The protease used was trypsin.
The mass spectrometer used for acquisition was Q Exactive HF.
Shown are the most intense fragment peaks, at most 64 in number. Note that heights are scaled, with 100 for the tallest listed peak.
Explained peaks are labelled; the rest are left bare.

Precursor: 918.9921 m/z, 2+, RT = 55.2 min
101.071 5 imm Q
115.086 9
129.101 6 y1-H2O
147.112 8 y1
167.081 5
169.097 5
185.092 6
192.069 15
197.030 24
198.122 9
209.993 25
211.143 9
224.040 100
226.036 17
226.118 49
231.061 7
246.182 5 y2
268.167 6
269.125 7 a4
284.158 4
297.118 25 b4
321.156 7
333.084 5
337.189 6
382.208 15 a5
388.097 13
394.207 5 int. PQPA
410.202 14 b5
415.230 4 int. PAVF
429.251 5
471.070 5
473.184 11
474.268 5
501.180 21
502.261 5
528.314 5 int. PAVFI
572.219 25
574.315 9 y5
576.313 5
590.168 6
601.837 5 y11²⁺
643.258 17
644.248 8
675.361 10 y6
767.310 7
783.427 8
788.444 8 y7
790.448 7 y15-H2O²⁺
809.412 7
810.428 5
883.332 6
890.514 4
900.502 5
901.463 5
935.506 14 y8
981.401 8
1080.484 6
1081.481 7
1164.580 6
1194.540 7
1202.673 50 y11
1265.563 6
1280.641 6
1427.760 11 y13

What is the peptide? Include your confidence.
1) (-17.03)-QAGGLPQPAVFITAEQVK, confident

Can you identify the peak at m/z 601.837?
What appears at m/z 601.837 is y11²⁺, namely the last 11 residues (PAVFITAEQVK), charge 2+.

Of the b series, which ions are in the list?
b4 and b5.

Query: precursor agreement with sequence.
Theory gives m/z 918.9964; the error is then -4.6 ppm.